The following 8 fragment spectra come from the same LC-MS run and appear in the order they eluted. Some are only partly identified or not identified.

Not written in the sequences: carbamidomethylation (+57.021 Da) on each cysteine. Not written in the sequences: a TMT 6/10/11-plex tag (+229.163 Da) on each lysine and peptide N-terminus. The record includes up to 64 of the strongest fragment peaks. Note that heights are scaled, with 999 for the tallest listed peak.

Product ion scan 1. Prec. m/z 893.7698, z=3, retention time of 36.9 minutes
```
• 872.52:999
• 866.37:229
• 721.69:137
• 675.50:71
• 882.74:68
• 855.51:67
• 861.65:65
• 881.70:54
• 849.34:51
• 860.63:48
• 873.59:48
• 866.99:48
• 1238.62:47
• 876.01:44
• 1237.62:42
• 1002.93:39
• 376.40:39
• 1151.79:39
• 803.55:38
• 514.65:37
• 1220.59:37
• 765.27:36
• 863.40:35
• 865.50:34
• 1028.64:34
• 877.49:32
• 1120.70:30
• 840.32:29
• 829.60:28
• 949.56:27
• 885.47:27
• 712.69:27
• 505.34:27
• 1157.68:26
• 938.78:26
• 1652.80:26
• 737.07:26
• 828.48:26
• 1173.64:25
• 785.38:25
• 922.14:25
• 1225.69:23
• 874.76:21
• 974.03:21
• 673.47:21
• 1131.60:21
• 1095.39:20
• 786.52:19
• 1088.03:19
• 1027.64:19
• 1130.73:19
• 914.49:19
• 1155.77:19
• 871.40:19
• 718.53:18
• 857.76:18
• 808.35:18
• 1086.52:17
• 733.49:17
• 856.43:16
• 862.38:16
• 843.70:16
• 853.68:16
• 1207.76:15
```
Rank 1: M(+15.99)LENTDN(+0.98)SSPSTEHSQGLEK
Reliability: likely
Other possibilities: M(+15.99)LENTDNSSPSTEHSQ(+0.98)GLEK, unlikely
Explained peaks for the first candidate:
376.40: y1
505.34: y2
675.50: y4
803.55: y5
1027.64: y7
721.69: y11^2+
866.37: y14^2+
974.03: y16^2+
733.49: b4
949.56: b6
1238.62: b9
1652.80: b13
1002.93: b16^2+
872.52: y6-H2O
1220.59: b9-H2O

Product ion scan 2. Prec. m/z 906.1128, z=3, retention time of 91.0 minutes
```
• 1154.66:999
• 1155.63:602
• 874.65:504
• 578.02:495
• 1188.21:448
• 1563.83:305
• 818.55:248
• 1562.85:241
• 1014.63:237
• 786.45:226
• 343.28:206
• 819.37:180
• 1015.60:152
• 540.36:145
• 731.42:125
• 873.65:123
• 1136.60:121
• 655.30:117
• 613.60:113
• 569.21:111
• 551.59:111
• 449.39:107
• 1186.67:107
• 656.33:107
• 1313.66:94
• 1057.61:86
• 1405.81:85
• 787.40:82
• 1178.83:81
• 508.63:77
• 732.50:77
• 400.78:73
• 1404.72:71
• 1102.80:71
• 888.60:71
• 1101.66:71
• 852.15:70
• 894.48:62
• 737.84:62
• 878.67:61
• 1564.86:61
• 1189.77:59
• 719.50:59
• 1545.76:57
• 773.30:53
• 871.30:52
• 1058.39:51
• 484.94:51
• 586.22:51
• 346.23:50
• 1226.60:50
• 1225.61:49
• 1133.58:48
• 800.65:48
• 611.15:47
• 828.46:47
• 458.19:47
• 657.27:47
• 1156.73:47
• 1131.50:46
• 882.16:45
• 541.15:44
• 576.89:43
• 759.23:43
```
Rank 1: IPYQSPVSSSESAPGTIMN(+0.98)GHGGGR
Reliability: probable
Other possibilities: nothing close
Modified residues: deamidation on N19; Calculated monoisotopic mass: 2715.3125 Da; Cleavages seen: 12 of 24; Stretches of unproven order: P2-Q4, P6-V7, S9-E11, P14-I17, G20-H21, G22-R25
Explained peaks:
346.23: y4
540.36: y6
655.30: y7
786.45: y8
1154.66: y12
578.02: y12^2+
1225.61: y13
613.60: y13^2+
852.15: y18^2+
343.28: b1
731.42: b4
818.55: b5
1014.63: b7
1101.66: b8
551.59: b8^2+
1404.72: b11
1562.85: b13
1136.60: y12-H2O
1178.83: y24-H2O^2+
1057.61: y11 or y22^2+
732.50: b4 M+1
787.40: y8 M+1
1015.60: b7 M+1
1155.63: y12 M+1

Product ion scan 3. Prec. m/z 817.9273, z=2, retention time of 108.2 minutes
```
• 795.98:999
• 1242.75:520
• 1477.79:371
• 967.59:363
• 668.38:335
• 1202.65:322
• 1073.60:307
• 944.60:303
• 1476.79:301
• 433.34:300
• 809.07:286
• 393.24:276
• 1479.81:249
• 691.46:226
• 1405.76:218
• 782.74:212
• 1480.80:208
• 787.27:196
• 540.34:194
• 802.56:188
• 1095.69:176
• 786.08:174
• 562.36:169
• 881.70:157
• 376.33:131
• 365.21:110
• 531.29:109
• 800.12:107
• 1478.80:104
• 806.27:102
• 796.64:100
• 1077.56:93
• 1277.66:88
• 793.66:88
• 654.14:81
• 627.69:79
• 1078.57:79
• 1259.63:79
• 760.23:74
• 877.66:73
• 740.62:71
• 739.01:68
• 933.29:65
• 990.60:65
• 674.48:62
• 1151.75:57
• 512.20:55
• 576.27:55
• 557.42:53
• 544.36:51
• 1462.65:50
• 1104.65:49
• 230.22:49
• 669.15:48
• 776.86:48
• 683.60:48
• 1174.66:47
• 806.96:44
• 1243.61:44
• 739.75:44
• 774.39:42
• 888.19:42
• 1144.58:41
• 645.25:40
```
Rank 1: YFQFQ(+0.98)EEGK
Reliability: probable
Other possibilities: nothing close
Modified residues: deamidation on Q5; Calculated monoisotopic mass: 1633.8394 Da; Cleavages seen: 7 of 8; Stretches of unproven order: F4-Q5
Explained peaks:
376.33: y1
433.34: y2
562.36: y3
691.46: y4
967.59: y6
1095.69: y7
1242.75: y8
393.24: b1
540.34: b2
668.38: b3
944.60: b5
1073.60: b6
1202.65: b7
1259.63: b8
544.36: y3-H2O
674.48: y4-NH3
802.56: y5-H2O
1077.56: y7-H2O
365.21: a1
1174.66: a7
809.07: precursor-H2O^2+
1243.61: y8 M+1

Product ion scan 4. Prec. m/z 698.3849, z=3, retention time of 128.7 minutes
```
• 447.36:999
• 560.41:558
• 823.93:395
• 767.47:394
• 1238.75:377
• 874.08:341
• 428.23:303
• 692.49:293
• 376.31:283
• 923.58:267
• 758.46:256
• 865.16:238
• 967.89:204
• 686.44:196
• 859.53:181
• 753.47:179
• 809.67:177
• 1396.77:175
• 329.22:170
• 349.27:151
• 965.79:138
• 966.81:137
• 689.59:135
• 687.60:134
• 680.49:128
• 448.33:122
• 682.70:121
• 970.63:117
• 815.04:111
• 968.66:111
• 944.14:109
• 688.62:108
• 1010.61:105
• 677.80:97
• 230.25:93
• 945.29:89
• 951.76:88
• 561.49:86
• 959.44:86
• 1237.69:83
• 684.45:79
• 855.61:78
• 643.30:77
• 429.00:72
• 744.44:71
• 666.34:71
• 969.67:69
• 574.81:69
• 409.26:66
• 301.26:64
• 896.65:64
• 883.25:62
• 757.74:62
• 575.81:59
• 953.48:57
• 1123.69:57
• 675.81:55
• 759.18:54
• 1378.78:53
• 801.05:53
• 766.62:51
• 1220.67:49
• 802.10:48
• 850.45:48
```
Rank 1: VW(+31.99)YVSNIDGTHIAK
Reliability: probable
Other possibilities: nothing close
Modified residues: dioxidation on W2; Calculated monoisotopic mass: 2092.1359 Da; Cleavages seen: 9 of 13; Stretches of unproven order: W2-S5, G9-T10
Explained peaks:
376.31: y1
447.36: y2
560.41: y3
349.27: y4^2+
855.61: y6
428.23: y6^2+
970.63: y7
883.25: y13^2+
329.22: b1
896.65: b5
1010.61: b6
1123.69: b7
1238.75: b8
1396.77: b10
767.47: b11^2+
823.93: b12^2+
859.53: b13^2+
680.49: y4-NH3
953.48: y7-NH3
874.08: y13-H2O^2+
1220.67: b8-H2O
1378.78: b10-H2O
758.46: b11-H2O^2+
815.04: b12-H2O^2+
850.45: b13-H2O^2+
301.26: a1
448.33: y2 M+1
561.49: y3 M+1

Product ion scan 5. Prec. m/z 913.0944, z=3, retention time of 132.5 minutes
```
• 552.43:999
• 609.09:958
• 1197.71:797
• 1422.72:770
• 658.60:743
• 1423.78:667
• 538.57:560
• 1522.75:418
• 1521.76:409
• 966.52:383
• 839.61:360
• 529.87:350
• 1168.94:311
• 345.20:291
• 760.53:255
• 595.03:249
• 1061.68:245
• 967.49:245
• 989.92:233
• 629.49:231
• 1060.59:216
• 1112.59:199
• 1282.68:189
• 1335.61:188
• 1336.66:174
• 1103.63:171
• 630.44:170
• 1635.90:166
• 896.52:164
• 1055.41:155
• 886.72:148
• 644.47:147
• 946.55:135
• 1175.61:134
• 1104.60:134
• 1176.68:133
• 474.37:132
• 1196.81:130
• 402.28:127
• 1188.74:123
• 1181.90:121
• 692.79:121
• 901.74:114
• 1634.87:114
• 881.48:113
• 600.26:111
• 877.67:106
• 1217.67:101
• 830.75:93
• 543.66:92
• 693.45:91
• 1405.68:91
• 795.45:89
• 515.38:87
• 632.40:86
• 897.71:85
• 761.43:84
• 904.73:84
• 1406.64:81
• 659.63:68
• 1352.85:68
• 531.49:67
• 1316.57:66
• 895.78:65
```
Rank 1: N(+0.98)GETYNGHLVSCDNWMNINLR
Reliability: probable
Other possibilities: NGETYN(+0.98)GHLVSCDNWMNINLR, unlikely
Modified residues: deamidation on N1; Calculated monoisotopic mass: 2736.2587 Da; Cleavages seen: 14 of 20; Stretches of unproven order: G2-T4, N6-G7, I18-R21
Explained peaks for the first candidate:
515.38: y4
629.49: y5
760.53: y6
946.55: y7
1060.59: y8
1175.61: y9
1335.61: y10
1422.72: y11
1521.76: y12
1634.87: y13
886.72: y14^2+
345.20: b1
632.40: b4
795.45: b5
966.52: b7
552.43: b8^2+
609.09: b9^2+
658.60: b10^2+
839.61: b13^2+
896.52: b14^2+
989.92: b15^2+
1055.41: b16^2+
1405.68: y11-NH3
877.67: y14-H2O^2+
881.48: a6
402.28: y3 or b2
1168.94: y19^2+ or b18^2+
967.49: b7 M+1
1336.66: y10 M+1
1406.64: y11-NH3 M+1
1423.78: y11 M+1
1522.75: y12 M+1

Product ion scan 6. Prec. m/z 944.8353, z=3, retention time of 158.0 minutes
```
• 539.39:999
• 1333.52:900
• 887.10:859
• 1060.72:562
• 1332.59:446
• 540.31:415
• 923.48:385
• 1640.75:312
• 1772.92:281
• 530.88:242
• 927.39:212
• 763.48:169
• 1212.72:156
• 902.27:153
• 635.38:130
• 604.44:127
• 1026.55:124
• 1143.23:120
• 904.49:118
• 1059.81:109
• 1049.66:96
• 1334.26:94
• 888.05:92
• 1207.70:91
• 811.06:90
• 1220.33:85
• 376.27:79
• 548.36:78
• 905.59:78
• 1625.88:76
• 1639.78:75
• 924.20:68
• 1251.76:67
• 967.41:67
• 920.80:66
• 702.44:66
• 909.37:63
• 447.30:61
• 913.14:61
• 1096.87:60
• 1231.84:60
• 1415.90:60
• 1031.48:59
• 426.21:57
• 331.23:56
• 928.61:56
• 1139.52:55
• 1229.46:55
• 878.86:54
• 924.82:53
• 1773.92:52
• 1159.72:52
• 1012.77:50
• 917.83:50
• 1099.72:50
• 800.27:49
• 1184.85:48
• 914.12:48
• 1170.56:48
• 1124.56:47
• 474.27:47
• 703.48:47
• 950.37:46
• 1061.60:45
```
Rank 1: TPQGPPEIYSD(-18.01)TQFPSLQSTAK
Reliability: possible
Other possibilities: TPQGPPEIYSDT(-18.01)QFPSLQSTAK, unlikely; TPQGPPEIYS(-18.01)DTQFPSLQSTAK, unlikely
Explained peaks for the first candidate:
376.27: y1
447.30: y2
548.36: y3
635.38: y4
763.48: y5
1060.72: y8
530.88: y8^2+
1207.70: y9
604.44: y9^2+
811.06: y13^2+
1251.76: y21^2+
331.23: b1
1049.66: b8
1212.72: b9
1625.88: b13
1772.92: b14
887.10: b14^2+
1099.72: b18^2+
1143.23: b19^2+
539.39: b3-NH3
1026.55: b17-H2O^2+
1220.33: b21-H2O^2+
540.31: b3-NH3 M+1
1061.60: y8 M+1
1773.92: b14 M+1

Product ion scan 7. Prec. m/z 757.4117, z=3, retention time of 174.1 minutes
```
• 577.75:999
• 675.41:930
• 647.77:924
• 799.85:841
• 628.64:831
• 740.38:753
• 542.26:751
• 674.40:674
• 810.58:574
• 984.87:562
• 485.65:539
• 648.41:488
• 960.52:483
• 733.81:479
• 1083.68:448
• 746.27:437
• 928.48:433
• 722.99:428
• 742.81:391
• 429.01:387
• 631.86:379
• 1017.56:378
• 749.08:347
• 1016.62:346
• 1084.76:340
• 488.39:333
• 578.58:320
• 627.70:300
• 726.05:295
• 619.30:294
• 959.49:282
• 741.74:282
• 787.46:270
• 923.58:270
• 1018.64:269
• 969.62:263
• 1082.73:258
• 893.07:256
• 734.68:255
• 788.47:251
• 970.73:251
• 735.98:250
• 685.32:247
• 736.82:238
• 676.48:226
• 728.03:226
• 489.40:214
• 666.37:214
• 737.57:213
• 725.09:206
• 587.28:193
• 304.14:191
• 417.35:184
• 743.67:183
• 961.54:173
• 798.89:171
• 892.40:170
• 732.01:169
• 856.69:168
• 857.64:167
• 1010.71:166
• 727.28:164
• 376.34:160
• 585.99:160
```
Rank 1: EANLQALIATGGDIN(+0.98)AAIER
Reliability: probable
Other possibilities: nothing close
Modified residues: deamidation on N15; Calculated monoisotopic mass: 2269.2117 Da; Cleavages seen: 10 of 19; Stretches of unproven order: E1-L7, A9-T10, N15-A16, E19-R20
Explained peaks:
304.14: y2
417.35: y3
488.39: y4
674.40: y6
787.46: y7
959.49: y9
1016.62: y10
969.62: b7
1082.73: b8
627.70: b10^2+
685.32: b12^2+
742.81: b13^2+
892.40: b16^2+
856.69: b15^2+ or b6

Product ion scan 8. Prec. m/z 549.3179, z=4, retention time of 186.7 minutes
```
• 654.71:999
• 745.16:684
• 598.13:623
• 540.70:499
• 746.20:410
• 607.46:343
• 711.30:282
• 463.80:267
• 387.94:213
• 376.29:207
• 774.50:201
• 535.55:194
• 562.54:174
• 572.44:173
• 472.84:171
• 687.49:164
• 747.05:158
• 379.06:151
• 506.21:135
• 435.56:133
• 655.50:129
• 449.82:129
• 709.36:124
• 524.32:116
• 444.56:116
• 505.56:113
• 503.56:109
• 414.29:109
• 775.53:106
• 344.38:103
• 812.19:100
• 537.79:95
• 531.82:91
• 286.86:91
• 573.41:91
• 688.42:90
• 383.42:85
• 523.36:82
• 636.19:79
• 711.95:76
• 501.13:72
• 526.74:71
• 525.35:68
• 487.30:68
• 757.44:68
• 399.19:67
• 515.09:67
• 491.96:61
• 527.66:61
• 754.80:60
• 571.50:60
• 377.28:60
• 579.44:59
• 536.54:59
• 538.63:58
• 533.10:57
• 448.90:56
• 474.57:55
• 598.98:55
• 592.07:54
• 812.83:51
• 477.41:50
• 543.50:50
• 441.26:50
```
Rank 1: NGGLGHMNIALLSDLT(-18.01)K
Reliability: possible
Other possibilities: NGGLGHMNIALLSD(-18.01)LTK, unlikely; NGGLGHMNIALLS(-18.01)DLTK, unlikely
Explained peaks for the first candidate:
376.29: y1
572.44: y3
687.49: y4
774.50: y5
387.94: y5^2+
571.50: b4
562.54: b9^2+
598.13: b10^2+
654.71: b11^2+
711.30: b12^2+
812.19: b14^2+
757.44: y5-NH3
344.38: b1 or y4^2+
377.28: y1 M+1
688.42: y4 M+1
775.53: y5 M+1

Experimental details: The sample was obtained from Homo sapiens. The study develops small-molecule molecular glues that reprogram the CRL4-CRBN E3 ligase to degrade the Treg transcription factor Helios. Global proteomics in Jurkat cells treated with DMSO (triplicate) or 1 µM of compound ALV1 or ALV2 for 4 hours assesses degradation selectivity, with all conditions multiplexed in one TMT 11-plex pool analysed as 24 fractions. Conditions of this sample: run type: fraction series; strain: Jurkat; material: cells; health: T-cell acute lymphoblastic leukemia cell line; time: 4 hours; tmt channels: vehicle (DMSO) x3, ALV1 1 µM, ALV2 1 µM; fraction: 12. Digested with trypsin. MS/MS on Orbitrap Fusion Lumos, fragmentation by CID. Fragment m/z values are accurate only to about 0.5.